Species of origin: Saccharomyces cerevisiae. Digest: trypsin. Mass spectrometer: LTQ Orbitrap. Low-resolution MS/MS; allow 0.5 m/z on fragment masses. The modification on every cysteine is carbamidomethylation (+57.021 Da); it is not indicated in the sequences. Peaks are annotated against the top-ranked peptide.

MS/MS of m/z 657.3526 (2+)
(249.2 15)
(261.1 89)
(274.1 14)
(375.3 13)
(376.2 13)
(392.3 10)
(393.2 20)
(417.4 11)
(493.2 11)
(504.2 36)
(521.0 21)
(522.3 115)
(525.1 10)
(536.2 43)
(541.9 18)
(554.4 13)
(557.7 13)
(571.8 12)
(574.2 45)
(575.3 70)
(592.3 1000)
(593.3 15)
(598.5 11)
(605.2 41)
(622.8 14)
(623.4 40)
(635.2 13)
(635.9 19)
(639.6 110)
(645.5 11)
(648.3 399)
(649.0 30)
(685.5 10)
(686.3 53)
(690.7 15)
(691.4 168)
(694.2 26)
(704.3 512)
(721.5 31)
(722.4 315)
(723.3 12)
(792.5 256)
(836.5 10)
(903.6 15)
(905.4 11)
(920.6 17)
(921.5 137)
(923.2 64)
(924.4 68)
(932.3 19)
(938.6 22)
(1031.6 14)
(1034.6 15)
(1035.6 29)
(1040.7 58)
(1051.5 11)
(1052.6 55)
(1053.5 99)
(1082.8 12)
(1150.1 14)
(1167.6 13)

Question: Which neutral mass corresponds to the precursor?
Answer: Evaluating 2 × (m/z − 1.00728) gives 1312.691 Da.

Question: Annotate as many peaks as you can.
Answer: y7 (792.5), b4 (522.3), b9 (1052.6), y8-H2O (921.5), b4-H2O (504.2), b9-NH3 (1035.6), p-H2O++ (648.3)

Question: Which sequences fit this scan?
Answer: VFQFAKPPHDK, 0.98

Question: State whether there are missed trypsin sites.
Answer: No, none.

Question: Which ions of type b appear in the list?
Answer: b4 and b9.